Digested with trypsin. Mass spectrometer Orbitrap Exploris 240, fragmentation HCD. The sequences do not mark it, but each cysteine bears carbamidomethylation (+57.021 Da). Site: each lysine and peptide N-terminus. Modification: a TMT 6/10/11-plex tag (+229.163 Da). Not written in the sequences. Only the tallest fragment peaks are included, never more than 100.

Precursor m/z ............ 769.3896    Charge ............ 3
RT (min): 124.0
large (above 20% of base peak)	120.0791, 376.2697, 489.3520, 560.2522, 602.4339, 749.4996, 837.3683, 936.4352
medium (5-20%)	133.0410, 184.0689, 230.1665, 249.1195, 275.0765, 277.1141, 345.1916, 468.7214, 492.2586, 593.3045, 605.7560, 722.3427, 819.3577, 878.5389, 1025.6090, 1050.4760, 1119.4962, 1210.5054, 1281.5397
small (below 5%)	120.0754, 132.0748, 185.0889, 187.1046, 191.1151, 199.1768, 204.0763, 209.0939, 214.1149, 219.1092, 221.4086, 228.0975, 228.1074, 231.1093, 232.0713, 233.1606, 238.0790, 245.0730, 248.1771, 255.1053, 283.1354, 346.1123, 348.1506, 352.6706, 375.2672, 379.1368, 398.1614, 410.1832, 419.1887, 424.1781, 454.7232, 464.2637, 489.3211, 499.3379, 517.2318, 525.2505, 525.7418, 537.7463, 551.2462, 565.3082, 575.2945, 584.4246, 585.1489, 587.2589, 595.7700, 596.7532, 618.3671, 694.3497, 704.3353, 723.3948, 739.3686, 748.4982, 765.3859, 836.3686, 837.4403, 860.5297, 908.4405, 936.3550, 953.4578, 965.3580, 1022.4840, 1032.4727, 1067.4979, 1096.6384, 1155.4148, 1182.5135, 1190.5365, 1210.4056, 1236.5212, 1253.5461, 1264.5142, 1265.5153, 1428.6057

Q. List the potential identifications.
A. DFTEDVNCAFEFLLK
Estimated probability: 99%
Lower-ranked matches: none found

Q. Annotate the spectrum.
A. b5 at 837.3683, y2 at 489.3520, y1 at 376.2697, b6 at 936.4352, immonium F at 120.0791, y3 at 602.4339, y4 at 749.4996, b7 at 1050.4760, b4 at 722.3427, intact tag at 230.1665, internal FE at 277.1141, b3 at 593.3045, y5 at 878.5389, immonium C(cam) at 133.0410, b2 at 492.2586, b5-H2O at 819.3577, y6 at 1025.6090, b1 at 345.1916, internal FT at 249.1195, internal NC at 275.0765, b9 at 1281.5397, b8 at 1210.5054, a8 at 1182.5135, b3-H2O at 575.2945, internal AF-CO at 191.1151, internal CA at 232.0713, y5-H2O at 860.5297, a4 at 694.3497, internal NCA at 346.1123, a6 at 908.4405, a7 at 1022.4840, internal AFE at 348.1506, internal ED at 245.0730, a9 at 1253.5461, internal AF at 219.1092, b4-H2O at 704.3353, a2 at 464.2637, internal VN at 214.1149, b9-NH3 13C at 1265.5153, internal CA-CO at 204.0763, y7 at 1096.6384, b9-NH3 at 1264.5142, b7-H2O at 1032.4727, a3 at 565.3082, internal FEF at 424.1781, y3-H2O at 584.4246, internal CAF at 379.1368, b10 at 1428.6057, internal FT-H2O at 231.1093